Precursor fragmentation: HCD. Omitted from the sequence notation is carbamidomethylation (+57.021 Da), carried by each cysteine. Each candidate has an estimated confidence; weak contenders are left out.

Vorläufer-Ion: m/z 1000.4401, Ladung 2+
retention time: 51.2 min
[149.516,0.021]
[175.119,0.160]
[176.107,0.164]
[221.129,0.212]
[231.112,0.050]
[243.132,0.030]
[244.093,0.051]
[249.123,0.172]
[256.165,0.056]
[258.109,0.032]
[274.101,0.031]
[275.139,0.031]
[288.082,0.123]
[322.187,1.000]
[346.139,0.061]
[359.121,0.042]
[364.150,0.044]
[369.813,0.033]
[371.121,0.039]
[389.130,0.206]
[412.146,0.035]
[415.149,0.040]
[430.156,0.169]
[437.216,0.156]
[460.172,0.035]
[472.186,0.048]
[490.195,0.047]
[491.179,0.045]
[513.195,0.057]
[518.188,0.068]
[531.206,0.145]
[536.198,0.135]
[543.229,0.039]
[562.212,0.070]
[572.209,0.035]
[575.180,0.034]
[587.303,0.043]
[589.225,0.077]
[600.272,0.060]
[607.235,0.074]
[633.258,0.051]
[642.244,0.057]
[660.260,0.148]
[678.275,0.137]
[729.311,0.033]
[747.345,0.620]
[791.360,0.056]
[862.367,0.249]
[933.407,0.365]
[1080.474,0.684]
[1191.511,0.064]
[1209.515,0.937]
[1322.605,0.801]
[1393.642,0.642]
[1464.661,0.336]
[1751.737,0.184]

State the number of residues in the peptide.
Peptide length = 17 residues.

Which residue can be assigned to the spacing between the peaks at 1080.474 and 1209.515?
For a gap of 129.041, the match is glutamate (E), with residue mass 129.043.

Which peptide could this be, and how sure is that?
FTDGDAALEFADFYDFR
Certainty: 99%

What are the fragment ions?
  175.119 y1
  322.187 y2
  437.216 y3
  600.272 y4
  747.345 y5
  862.367 y6
  933.407 y7
  1080.474 y8
  1209.515 y9
  1322.605 y10
  1393.642 y11
  1464.661 y12
  1751.737 y15
  249.123 b2
  364.150 b3
  536.198 b5
  607.235 b6
  678.275 b7
  791.360 b8
  1191.511 y9-H2O
  231.112 b2-H2O
  346.139 b3-H2O
  518.188 b5-H2O
  589.225 b6-H2O
  660.260 b7-H2O
  221.129 a2
  243.132 internal LE
  244.093 internal GDA
  256.165 internal AAL
  258.109 internal DAA
  274.101 internal TDG
  288.082 internal DGD
  359.121 internal DGDA
  389.130 internal TDGD

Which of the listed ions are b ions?
b2, b3, b5, b6, b7 and b8.

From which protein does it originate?
Cytoplasmic 60S subunit biogenesis factor ZNF622 (ZNF622, Q969S3), residues 334 to 350.

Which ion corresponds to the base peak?
For m/z 322.187, the assignment is y2: the last 2 residues (FR), charge 1+.